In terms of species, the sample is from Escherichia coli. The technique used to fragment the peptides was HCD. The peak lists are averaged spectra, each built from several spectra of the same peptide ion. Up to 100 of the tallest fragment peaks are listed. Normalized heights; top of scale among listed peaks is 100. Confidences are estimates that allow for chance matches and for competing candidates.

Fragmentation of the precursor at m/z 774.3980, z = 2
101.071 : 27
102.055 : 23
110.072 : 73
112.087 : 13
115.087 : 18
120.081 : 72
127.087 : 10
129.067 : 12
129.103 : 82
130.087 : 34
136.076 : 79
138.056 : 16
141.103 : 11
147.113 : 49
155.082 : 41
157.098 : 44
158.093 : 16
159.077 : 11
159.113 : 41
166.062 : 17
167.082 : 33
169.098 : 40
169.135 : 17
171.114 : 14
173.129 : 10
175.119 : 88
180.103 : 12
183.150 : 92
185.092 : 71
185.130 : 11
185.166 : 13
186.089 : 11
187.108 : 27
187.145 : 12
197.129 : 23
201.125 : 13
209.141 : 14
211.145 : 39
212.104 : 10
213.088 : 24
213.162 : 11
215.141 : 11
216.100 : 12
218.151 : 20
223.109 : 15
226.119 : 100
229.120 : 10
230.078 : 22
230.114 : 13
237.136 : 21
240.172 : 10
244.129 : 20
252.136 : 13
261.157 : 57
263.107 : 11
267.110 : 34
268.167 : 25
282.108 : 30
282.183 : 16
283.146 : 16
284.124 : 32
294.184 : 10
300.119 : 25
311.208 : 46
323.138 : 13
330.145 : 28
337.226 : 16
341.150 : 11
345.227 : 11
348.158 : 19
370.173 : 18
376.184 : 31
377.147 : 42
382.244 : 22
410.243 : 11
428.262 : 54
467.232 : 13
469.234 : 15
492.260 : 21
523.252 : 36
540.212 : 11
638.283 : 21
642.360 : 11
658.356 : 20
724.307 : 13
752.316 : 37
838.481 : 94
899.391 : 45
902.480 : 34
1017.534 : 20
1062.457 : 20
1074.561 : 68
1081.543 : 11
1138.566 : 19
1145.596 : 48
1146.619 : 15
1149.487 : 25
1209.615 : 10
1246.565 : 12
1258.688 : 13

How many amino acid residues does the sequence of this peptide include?
15 residues long.

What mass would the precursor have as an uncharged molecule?
1546.781 Da, calculated as (m/z − 1.00728) × 2.

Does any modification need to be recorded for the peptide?
Yes, the peptide carries oxidation on Y7 and oxidation on I14.

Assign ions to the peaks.
101.071 a2, 112.087 immonium R-NH3, 129.067 b2, 136.076 immonium Y, 158.093 y1-NH3, 175.119 y1, 226.119 b3, 382.244 a5, 410.243 b5, 492.260 y4, 902.480 y8, 1081.543 y9, 1138.566 y10, 1209.615 y11

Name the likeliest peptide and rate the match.
AGPLAGY[Oxidation]PVVDMGI[Oxidation]R [very high]

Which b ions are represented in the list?
b2, b3 and b5.